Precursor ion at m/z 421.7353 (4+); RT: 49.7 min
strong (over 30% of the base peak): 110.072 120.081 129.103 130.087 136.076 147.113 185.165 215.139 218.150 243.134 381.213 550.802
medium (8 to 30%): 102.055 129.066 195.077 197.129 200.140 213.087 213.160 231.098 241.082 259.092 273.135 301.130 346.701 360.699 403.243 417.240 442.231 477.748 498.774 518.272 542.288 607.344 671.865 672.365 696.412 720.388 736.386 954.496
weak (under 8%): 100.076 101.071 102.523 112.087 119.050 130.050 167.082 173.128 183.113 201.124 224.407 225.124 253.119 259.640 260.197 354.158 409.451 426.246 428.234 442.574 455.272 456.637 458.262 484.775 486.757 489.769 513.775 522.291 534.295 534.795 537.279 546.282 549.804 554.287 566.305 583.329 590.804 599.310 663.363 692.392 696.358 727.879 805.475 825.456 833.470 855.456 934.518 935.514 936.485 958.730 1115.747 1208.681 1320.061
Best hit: VLEELGQRLQHYAK - confident, 99%
PTMs: none | Chemical formula: C75H122N22O22 | Monoisotopic mass: 1682.9104 Da | Bonds covered: 10 of 13 | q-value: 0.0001 | Species: Mus musculus
What each peak is: 101.07 is Q immonium, 102.06 is E immonium, 110.07 is H immonium, 112.09 is R-NH3 immonium, 129.10 is y1-H2O, 130.09 is y1-NH3, 136.08 is Y immonium, 147.11 is y1, 185.17 is a2, 200.14 is y2-H2O, 201.12 is y2-NH3, 213.16 is b2, 215.14 is int. LE-CO, 218.15 is y2, 225.12 is int. LE-H2O, 231.10 is int. EE-CO, 241.08 is int. EE-H2O, 243.13 is int. LE, 259.09 is int. EE, 259.64 is y4²⁺, 273.14 is int. HY-CO, 301.13 is int. HY, 381.21 is y3, 455.27 is int. LGQR, 458.26 is y7²⁺, 513.78 is y8-NH3²⁺, 518.27 is y4, 522.29 is y8²⁺, 542.29 is y9-NH3²⁺, 550.80 is y9²⁺, 607.34 is y10²⁺, 671.87 is y11²⁺, 672.37 is y11²⁺+i, 727.88 is y12-NH3²⁺, 736.39 is y12²⁺

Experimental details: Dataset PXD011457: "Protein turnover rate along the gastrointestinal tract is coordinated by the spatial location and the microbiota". Species: Mus musculus. Sample conditions: fraction: SAX fraction pH 3. Protein digestion was performed with trypsin. Frag. method: HCD.